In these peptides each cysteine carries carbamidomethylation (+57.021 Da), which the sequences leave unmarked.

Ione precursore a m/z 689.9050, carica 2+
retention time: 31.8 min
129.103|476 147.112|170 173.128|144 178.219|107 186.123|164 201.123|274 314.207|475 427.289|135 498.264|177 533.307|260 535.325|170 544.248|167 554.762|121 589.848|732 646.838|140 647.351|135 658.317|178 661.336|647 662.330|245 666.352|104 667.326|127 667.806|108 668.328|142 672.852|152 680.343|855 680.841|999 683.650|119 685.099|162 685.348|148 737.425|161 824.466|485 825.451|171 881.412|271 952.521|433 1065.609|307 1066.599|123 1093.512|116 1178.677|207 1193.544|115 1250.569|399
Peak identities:
mz,ion
147.112,y1 +K
737.425,y6
824.466,y7 +S
952.521,y8 +Q
1065.609,y9 +L
533.307,y9^2
1178.677,y10 +I
589.848,y10^2
201.123,b2 +TV
314.207,b3 +I
427.289,b4 +L
129.103,y1-H2O
173.128,a2
Match: TVILQSTFVSRK - 99%
Modifications: none | Molecular formula: C62H107N17O18 | Calculated mass: 1377.7980 Da | Mass error: -1.8 ppm | Measured neutral mass: 1377.795 Da | Residues whose order the peaks leave open: T1-V2, T7-R11

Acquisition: Fragmentation | HCD. The sample consists of synthetic peptides.